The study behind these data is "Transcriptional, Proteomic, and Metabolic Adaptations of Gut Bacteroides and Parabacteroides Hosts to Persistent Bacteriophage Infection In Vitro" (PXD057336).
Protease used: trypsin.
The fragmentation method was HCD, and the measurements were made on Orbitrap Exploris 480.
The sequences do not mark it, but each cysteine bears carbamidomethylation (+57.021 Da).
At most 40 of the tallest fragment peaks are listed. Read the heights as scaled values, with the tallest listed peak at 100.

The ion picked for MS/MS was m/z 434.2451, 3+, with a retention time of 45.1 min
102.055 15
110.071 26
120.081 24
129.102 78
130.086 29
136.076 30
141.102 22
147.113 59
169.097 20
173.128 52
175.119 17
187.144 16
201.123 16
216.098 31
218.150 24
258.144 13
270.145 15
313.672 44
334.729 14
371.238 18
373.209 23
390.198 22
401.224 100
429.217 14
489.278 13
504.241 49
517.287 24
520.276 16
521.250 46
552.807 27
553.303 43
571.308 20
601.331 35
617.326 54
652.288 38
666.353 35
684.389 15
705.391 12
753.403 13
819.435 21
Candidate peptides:
  VPATINGKFPEK, confident
Modified residues: none
Calculated mass: 1299.7187 Da
Mass error: -4.0 ppm
Backbone bonds with an ion: 8 of 11
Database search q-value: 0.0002
Measured neutral mass: 1299.713 Da
Peaks accounted for: E immonium (102.055), F immonium (120.081), y1-H2O+ (129.102), y1-NH3+ (130.086), y1+ (147.113), y2-H2O+ (258.144), internal PAT (270.145), y3+ (373.209), y11+++ (401.224), y9++ (517.287), y4+ (520.276), y10++ (552.807), y11++ (601.331), y6+ (705.391), y7+ (819.435)
Probable second peptide in the scan: EKAELILNGGEK (3+, m/z 434.24): y4+ (390.198), y5+ (504.241), b5+ (571.308), y6+ (617.326), b6+ (684.389)